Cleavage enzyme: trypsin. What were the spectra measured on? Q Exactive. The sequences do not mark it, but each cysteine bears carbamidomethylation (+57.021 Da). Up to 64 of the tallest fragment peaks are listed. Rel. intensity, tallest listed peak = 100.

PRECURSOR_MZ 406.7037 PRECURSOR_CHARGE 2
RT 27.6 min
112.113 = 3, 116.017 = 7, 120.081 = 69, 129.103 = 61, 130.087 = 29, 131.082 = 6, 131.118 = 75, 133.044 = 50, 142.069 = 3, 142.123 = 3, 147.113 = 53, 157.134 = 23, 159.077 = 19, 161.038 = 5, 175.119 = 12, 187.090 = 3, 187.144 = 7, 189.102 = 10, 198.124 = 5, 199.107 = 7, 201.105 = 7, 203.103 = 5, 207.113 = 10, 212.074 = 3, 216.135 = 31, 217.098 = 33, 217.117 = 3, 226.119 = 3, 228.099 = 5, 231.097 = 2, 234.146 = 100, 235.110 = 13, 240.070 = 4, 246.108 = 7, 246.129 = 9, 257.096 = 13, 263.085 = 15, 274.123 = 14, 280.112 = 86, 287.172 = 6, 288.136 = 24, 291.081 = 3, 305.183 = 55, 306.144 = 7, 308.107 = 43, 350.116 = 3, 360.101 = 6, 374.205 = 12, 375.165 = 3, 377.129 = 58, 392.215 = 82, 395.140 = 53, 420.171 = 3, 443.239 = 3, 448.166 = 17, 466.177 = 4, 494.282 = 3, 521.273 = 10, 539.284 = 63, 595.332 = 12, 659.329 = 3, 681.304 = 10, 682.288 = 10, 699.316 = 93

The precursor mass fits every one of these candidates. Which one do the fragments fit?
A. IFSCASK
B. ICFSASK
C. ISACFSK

(B)
Matches among the b and y ions: 4 for A, 7 for B and 3 for C.

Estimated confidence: very high
Peak annotations: y2 234.146; y6 699.316; int CF-28 280.112; y4 392.215; imm. F 120.081; y5 539.284; y1-18 129.103; int CFS-18 377.129; y3 305.183; y1 147.113; int CFS 395.140; imm. C(cam) 133.044; int CF 308.107; int FS-18 217.098; y2-18 216.135; y1-17 130.087; int FSA-18 288.136; int SA 159.077; b2 274.123; int FS 235.110; y4-18 374.205; y6-17 682.288; y5-18 521.273; int FS-28 207.113; y6-18 681.304; a2 246.129; int FSA 306.144; int SAS 246.108; int SA-28 131.082; y3-18 287.172; int SAS-18 228.099; int CFSA 466.177; y2-17 217.117